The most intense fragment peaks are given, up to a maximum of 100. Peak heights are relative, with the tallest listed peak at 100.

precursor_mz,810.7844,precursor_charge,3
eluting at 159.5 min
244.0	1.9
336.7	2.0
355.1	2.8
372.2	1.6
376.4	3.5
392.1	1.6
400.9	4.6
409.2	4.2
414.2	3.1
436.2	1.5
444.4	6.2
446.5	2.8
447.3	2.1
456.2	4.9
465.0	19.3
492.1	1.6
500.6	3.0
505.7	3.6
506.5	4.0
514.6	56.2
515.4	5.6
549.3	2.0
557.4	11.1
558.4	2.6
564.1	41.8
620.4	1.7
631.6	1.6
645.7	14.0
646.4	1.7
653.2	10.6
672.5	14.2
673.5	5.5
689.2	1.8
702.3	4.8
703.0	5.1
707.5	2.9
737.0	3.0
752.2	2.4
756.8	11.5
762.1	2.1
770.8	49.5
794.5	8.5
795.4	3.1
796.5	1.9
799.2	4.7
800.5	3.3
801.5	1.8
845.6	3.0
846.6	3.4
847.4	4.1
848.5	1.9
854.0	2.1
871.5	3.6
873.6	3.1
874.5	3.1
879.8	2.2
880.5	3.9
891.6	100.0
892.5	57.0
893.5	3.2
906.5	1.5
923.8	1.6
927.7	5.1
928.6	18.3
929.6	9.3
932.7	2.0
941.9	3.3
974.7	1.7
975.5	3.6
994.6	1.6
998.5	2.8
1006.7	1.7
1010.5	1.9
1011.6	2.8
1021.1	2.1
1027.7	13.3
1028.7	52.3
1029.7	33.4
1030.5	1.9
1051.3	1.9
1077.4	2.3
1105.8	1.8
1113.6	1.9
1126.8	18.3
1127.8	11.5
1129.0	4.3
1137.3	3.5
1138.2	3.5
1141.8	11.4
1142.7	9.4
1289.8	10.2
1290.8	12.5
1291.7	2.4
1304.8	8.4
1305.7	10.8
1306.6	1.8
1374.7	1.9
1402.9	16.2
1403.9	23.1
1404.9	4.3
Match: [TMT6plex]-TLIDQQVVYIHPSSALFNR
P(correct): 99%
Alternatives: none
Modified residues: a TMT 6/10/11-plex tag on the N-terminus
Molecular formula: C108[13C]4H177N28[15N]O31
Backbone bonds with an ion: 11 of 18
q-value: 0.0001
Organism: Homo sapiens
Precursor neutral mass: 2429.331 Da
Peak annotations:
m/z 707.5: y6
m/z 794.5: y7
m/z 891.6: y8
m/z 446.5: y8++
m/z 1028.7: y9
m/z 1141.8: y10
m/z 1304.8: y11
m/z 653.2: y11++
m/z 1403.9: y12
m/z 752.2: y13++
m/z 444.4: b2
m/z 557.4: b3
m/z 672.5: b4
m/z 928.6: b6
m/z 465.0: b6++
m/z 1027.7: b7
m/z 1126.8: b8
m/z 564.1: b8++
m/z 1289.8: b9
m/z 645.7: b9++
m/z 1402.9: b10
m/z 770.8: b11++
m/z 873.6: y8-H2O
m/z 1011.6: y9-NH3
m/z 514.6: b7++ or y9++
m/z 558.4: b3 isotope
m/z 673.5: b4 isotope
m/z 795.4: y7 isotope
m/z 892.5: y8 isotope
m/z 929.6: b6 isotope
m/z 1029.7: y9 isotope
m/z 1127.8: b8 isotope
m/z 1142.7: y10 isotope
m/z 1404.9: y12 isotope

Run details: Biological source: Homo sapiens. Sample details: run type: fraction series; strain: Jurkat; material: cells; health: T-cell acute lymphoblastic leukemia cell line; time: 4 hours; tmt channels: vehicle (DMSO) x3, ALV1 1 µM, ALV2 1 µM; fraction: 12. Proteins were digested with trypsin. The peptide ions were fragmented by CID; the mass spectrometer was Orbitrap Fusion Lumos. Fragments were measured at unit resolution, so match them within 0.5 m/z.